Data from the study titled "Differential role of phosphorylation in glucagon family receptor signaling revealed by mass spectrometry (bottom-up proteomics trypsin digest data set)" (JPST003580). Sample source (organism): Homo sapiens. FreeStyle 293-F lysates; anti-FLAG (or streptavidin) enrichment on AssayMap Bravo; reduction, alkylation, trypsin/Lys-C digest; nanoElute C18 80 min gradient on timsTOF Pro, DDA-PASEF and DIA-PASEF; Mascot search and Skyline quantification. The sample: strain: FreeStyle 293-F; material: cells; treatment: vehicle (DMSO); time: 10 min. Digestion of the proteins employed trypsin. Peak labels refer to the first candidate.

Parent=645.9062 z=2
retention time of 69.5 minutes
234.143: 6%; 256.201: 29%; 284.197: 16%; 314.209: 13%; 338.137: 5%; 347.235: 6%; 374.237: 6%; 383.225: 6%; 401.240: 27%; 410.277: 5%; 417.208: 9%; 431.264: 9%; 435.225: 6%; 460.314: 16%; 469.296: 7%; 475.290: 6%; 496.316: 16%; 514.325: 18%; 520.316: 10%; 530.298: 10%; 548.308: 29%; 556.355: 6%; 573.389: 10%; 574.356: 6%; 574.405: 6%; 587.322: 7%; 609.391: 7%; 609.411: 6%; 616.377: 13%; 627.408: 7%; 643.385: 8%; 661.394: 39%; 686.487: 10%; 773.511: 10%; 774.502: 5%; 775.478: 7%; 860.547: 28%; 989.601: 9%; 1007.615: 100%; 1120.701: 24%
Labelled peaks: y2 +SK = 234.143, y3 +I = 347.235, y4 +L = 460.314, y5 +I = 573.389, y6 +L = 686.487, y7 +S = 773.511, y8 +S = 860.547, y9 +F = 1007.615, y10 +L = 1120.701, b2 +(+57.02)-IL = 284.197, b3 +F = 431.264, y9-H2O = 989.601, b5-H2O = 587.322, a2 = 256.201, internal-SLI = 314.209, internal-SSLI = 401.240, internal-LFSS = 435.225
Ranking:
  (+57.02)-ILFSSLILISK	moderate
Precursor neutral mass: 1289.798 Da